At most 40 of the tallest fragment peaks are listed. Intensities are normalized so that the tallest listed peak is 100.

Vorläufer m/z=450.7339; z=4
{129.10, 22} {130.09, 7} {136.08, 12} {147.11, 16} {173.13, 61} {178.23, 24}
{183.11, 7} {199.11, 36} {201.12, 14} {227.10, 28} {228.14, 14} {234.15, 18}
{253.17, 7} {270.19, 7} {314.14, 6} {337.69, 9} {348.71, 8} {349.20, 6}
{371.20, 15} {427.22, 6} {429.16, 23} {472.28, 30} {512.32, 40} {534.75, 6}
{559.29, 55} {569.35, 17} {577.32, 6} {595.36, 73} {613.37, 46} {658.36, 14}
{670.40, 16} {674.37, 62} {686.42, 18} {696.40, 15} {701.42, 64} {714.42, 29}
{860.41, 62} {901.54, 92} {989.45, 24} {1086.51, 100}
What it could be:
1. LRLETTPESDVSTHSK	almost certain
Backbone bonds with an ion: 11 of 15
Source protein: Remodeling and spacing factor 1-like (LOC113497447, A0A7E5VXF6)
Residues: 656-671
Organism: Trichoplusia ni
Precursor neutral mass: 1798.906 Da
Peaks accounted for: y1 147.11 | y2 234.15 | y3 371.20 | y5 559.29 | y6 658.36 | y8 860.41 | y9 989.45 | y10 1086.51 | b2 270.19 | b4 512.32 | b5 613.37 | b6 714.42 | y1-H2O 129.10 | y1-NH3 130.09 | y10-H2O²⁺ 534.75 | b2-NH3 253.17 | b5-H2O 595.36 | b6-H2O 696.40 | b6-H2O²⁺ 348.71 | a6 686.42 | int(TP) 199.11 | int(PE) 227.10 | int(PES) 314.14 | int(PESD) 429.16

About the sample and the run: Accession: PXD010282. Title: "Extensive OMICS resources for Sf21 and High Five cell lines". Species in the dataset: Spodoptera frugiperda and Trichoplusia ni. Experimental condition: strain: High Five; material: cells; extract: tryptic peptides, high pH reversed-phase prefractionated; method: MaxQuant Andromeda peak list, HCD FTMS. The enzyme used for digestion was trypsin. Peaks come from MaxQuant's processed lists, in which most multiply charged fragments are given as 1+.